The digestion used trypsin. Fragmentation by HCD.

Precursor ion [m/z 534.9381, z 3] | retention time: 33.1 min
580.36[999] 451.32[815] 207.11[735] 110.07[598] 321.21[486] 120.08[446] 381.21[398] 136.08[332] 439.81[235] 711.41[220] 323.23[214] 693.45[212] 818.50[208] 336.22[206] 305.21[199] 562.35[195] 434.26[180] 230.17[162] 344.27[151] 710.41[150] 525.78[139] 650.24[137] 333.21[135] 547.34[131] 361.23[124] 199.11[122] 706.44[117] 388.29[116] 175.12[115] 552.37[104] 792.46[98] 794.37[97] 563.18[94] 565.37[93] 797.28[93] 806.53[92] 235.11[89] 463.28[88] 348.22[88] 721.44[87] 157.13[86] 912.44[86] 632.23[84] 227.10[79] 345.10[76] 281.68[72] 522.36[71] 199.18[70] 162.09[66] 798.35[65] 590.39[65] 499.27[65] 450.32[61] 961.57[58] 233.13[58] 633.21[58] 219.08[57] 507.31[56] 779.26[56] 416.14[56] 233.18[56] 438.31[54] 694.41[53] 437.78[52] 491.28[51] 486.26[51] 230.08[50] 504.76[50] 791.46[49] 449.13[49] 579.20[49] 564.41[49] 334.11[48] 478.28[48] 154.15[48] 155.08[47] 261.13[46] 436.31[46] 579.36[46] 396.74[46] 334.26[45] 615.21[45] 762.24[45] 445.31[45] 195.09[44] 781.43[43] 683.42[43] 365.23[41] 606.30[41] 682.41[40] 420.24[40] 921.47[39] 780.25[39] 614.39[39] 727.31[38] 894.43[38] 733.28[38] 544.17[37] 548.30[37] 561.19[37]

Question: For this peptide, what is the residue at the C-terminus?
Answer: Lysine [K].

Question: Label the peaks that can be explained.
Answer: {"451.32": "y1", "580.36": "y2", "693.45": "y3", "806.53": "y4", "235.11": "b2", "579.20": "b5", "650.24": "b6", "797.28": "b7", "562.35": "y2-H2O", "281.68": "y2-H2O 2+", "561.19": "b5-H2O", "632.23": "b6-H2O", "633.21": "b6-NH3", "733.28": "b7-CH4SO", "779.26": "b7-H2O", "780.25": "b7-NH3", "207.11": "a2", "334.11": "int DAM[Oxidation]", "345.10": "int NDD", "416.14": "int NDDA", "449.13": "int DDAM[Oxidation]", "120.08": "imm F", "305.21": "whole tag"}

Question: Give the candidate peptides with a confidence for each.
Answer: SFNDDAM[Oxidation]LIEK[TMTpro] [very high]